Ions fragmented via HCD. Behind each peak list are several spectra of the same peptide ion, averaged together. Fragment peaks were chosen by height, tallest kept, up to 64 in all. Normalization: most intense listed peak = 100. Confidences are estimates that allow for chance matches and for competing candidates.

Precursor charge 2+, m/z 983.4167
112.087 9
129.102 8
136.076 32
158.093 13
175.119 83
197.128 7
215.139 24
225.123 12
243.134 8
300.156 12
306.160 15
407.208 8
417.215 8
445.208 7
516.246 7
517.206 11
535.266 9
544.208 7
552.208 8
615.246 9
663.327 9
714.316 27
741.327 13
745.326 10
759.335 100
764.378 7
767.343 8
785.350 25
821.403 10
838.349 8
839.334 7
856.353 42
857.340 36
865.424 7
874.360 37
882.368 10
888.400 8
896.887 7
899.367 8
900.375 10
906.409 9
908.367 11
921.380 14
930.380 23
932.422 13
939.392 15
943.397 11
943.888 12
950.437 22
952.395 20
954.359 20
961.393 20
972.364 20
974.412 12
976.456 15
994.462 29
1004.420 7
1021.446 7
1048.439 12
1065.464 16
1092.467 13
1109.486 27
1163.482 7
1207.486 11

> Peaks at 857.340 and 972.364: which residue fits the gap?
The distance between the peaks is 115.024, which fits the residue mass of aspartate (D), 115.027.

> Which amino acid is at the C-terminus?
R, arginine.

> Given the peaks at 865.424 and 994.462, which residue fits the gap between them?
Difference 129.038, in line with glutamate (E) (residue mass 129.043).

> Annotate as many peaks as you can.
  112.087 immonium R-NH3
  136.076 immonium Y
  158.093 y1-NH3
  175.119 y1
  215.139 a2
  225.123 b2-H2O
  243.134 b2
  300.156 b3
  306.160 y2
  407.208 y3
  445.208 b4-H2O
  516.246 b5-H2O
  535.266 y4
  663.327 y5
  764.378 y6
  839.334 b8-H2O
  857.340 b8
  865.424 y7
  954.359 b9-H2O
  972.364 b9
  974.412 p-H2O^2+
  976.456 y8-H2O
  994.462 y8
  1092.467 y9-NH3
  1109.486 y9

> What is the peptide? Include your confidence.
ELGYAAVDDETTQQTMR and a potassium ion in place of a proton (+37.956 Da), position not fixed by the fragments
Confidence in the match: almost certain, 99%

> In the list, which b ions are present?
b2, b3, b8 and b9.